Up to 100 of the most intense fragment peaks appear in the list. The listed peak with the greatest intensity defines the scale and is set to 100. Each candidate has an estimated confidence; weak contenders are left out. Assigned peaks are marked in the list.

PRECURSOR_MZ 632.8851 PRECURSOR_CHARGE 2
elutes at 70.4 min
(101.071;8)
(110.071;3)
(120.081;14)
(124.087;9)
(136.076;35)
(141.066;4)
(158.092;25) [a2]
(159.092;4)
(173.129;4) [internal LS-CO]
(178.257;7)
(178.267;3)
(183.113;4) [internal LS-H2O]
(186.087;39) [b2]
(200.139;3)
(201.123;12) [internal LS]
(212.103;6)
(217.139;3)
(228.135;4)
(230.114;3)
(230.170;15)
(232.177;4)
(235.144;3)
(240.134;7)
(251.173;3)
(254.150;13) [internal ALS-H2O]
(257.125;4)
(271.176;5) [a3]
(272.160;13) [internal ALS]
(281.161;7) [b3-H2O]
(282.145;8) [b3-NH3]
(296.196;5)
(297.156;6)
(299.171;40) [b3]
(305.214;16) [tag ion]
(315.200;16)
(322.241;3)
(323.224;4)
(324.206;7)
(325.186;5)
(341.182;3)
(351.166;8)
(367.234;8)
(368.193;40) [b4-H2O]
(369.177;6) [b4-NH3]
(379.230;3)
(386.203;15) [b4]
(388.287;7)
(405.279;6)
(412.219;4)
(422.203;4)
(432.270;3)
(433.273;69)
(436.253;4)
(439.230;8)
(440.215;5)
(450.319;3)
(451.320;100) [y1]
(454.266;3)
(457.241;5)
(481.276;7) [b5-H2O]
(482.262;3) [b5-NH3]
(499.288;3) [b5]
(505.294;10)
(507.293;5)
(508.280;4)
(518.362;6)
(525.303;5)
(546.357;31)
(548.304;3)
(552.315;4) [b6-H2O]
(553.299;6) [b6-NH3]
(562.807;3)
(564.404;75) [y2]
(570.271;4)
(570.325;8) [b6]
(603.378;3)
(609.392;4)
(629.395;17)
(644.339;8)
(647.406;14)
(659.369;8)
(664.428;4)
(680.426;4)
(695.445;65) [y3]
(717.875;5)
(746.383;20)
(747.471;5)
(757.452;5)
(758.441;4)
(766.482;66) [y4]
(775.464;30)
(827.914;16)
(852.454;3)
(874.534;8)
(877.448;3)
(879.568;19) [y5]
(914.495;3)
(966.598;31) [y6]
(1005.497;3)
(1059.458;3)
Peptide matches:
  NALSLAMLK[TMTpro] (confidence 0.99)
Monoisotopic mass: 1263.7545 Da
Taxon: Mus musculus
Neutral mass: 1263.756 Da
Order not shown by the fragments: N1-A2

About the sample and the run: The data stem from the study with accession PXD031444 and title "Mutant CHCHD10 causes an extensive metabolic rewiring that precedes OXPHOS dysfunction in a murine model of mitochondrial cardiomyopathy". The sample derives from Mus musculus. The sample: material: heart. Digested with trypsin. The instrument was Orbitrap Fusion Lumos, and the fragmentation method was HCD.